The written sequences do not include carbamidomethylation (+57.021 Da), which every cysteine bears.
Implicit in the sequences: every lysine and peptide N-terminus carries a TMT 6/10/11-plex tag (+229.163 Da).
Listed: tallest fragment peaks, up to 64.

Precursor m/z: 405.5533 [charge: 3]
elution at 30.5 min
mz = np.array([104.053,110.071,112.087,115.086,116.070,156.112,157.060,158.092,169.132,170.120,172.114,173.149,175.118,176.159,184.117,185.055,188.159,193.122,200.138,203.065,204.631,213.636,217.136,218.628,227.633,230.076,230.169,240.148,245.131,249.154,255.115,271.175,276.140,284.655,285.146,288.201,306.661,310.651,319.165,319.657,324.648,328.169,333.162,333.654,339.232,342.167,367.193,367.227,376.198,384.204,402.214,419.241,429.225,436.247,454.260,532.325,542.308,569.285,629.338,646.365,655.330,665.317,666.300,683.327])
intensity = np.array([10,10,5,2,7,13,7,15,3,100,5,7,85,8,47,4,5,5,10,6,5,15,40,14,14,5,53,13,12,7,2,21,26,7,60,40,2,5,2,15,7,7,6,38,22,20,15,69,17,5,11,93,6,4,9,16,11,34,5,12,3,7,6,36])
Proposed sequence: HSDNIMIR
ID confidence: secure
Mods: only the fixed ones | Molecular formula: C48[13C]4H88N15[15N]O15S | Mass error: -4.9 ppm | Cleavages seen: 7 of 7 | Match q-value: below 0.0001 | Observed mass: 1213.638 Da | Order not shown by the fragments: none
Labelled peaks: 419.241 y3, 175.118 y1, 367.227 b1, 285.146 b3 2+, 230.169 whole tag, 184.117 b1 2+, 217.136 int. IM-CO, 288.201 y2, 333.654 b4-NH3 2+, 683.327 b4, 569.285 b3, 276.140 b3-H2O 2+, 339.232 a1, 271.175 y2-NH3, 342.167 b4 2+, 532.325 y4, 158.092 y1-NH3, 218.628 b2-H2O 2+, 227.633 b2 2+, 646.365 y5, 245.131 int. IM, 402.214 y3-NH3, 110.071 H immonium, 104.053 M immonium, 454.260 b2, 665.317 b4-H2O, 203.065 int. SD, 666.300 b4-NH3, 333.162 b4-H2O 2+, 629.338 y5-NH3, 230.076 int. DN, 112.087 R-NH3 immonium, 185.055 int. SD-H2O, 436.247 b2-H2O, 655.330 a4

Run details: The biological source of the sample is Mus musculus. The sample: material: CD4+ T cell blasts; extract: streptavidin affinity purification; mixed: p110δ-AviTag vs control pull-down, unstimulated vs TCR-stimulated. Digestion of the proteins employed trypsin. Which instrument and fragmentation? Q Exactive Plus and HCD.